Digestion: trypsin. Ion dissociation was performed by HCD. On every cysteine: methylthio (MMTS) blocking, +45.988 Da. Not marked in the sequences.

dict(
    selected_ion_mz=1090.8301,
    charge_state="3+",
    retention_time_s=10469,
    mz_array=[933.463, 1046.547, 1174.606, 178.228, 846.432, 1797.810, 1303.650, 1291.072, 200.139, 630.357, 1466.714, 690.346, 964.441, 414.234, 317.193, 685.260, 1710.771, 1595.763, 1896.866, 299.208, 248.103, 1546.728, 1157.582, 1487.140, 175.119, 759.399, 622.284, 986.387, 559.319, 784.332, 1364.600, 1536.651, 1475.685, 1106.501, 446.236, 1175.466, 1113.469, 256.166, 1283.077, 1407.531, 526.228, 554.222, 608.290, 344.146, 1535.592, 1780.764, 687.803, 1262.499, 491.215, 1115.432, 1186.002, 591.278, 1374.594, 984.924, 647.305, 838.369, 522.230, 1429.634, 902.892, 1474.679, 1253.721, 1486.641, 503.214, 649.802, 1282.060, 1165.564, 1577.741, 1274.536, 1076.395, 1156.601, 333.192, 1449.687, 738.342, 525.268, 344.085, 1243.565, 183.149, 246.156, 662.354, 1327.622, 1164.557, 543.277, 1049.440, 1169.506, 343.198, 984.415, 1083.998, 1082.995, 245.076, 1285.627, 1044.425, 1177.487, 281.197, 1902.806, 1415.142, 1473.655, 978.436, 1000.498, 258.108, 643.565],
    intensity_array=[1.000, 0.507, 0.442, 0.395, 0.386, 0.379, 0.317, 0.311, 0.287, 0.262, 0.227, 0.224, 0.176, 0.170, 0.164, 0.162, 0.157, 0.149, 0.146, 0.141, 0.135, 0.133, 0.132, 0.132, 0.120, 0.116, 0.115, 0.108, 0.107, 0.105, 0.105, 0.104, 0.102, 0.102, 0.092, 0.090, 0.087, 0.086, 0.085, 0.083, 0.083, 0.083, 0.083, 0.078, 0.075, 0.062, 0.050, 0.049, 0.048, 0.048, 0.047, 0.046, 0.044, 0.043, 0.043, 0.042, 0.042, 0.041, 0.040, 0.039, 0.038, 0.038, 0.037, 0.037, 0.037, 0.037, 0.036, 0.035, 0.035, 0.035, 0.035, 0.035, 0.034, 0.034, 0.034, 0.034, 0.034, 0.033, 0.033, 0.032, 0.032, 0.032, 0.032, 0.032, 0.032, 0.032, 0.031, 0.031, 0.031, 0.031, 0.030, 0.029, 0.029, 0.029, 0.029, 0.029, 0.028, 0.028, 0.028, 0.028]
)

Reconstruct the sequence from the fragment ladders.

From precursor m/z 1090.8301 and charge 3+, the neutral mass comes to 3269.468 Da.

We read the y series from the C-terminus, starting from water plus a proton (19.018):
y1 175.119: +156.101 = R
y2 246.156: +71.037 = A
y3 317.193: +71.037 = A
y4 446.236: +129.043 = E
y5 559.319: +113.083 = L/I
y6 630.357: +71.038 = A
y7 759.399: +129.042 = E
y8 846.432: +87.033 = S
y9 933.463: +87.031 = S
y10 1046.547: +113.084 = L/I
y11 1174.606: +128.059 = Q
y12 1303.650: +129.044 = E
y13 1466.714: +163.064 = Y
y14 1595.763: +129.049 = E
y15 1710.771: +115.008 = D
y16 1797.810: +87.039 = S
y17 1896.866: +99.056 = V
Remaining mass between the last y ion and MH+: 1373.61 = a gap of unknown composition

The b series is read from the N-terminus and starts from a proton (1.007):
b2 200.139: +199.132 = a gap that fits A + K (order open)
b3 299.208: +99.069 = V
b4 414.234: +115.026 = D
b5 543.277: +129.043 = E
b6 690.346: +147.069 = F
b(n) 1106.501: +416.155 = a gap of unknown composition
b(n) 1243.565: +137.064 = H
b(n) 1374.594: +131.029 = M
b(n) 1473.655: +99.061 = V

Together the steps give [gap 199.132]VDEF[gap 416.155]HMVSDEYEQLSSEALEAAR, with each open stretch written as its mass. Any L could be I.

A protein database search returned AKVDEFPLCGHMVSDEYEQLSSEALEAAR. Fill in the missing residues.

199.132: AK, 199.132 by calculation
416.155: PLC[Methylthio]G, 416.155 by calculation
Whole peptide: calculated 3269.468 Da, measured 3269.468.

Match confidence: confident, 99%
Peaks accounted for: 933.463 y9 | 1046.547 y10 | 1174.606 y11 | 846.432 y8 | 1797.810 y16 | 1303.650 y12 | 1291.072 y23^2 | 200.139 b2 | 630.357 y6 | 1466.714 y13 | 690.346 b6 | 414.234 b4 | 317.193 y3 | 685.260 internal PLCGHM | 1710.771 y15 | 1595.763 y14 | 1896.866 y17 | 299.208 b3 | 1157.582 y11-17 | 175.119 y1 | 759.399 y7 | 622.284 b11^2 | 559.319 y5 | 1364.600 y24^2 | 1106.501 b10 | 446.236 y4 | 554.222 internal PLCGH | 344.146 internal VDE | 687.803 b12^2 | 491.215 internal VDEF | 1186.002 y21^2 | 1374.594 b12 | 984.924 b17^2 isotope | 838.369 b15^2 | 902.892 b16^2 | 1486.641 y26^2 | 1282.060 y23-18^2 | 1577.741 y14-18 | 1156.601 y11-18 | 1449.687 y13-17 | 525.268 b5-18 | 344.085 internal CGH | 1243.565 b11 | 246.156 y2 | 662.354 a6 | 543.277 b5 | 1169.506 b20^2 | 343.198 internal KVD | 984.415 b17^2 | 1082.995 y19^2 | 245.076 internal DE | 1285.627 y12-18 | 1177.487 y21-17^2 | 281.197 b3-18 | 1473.655 b13 | 258.108 internal EQ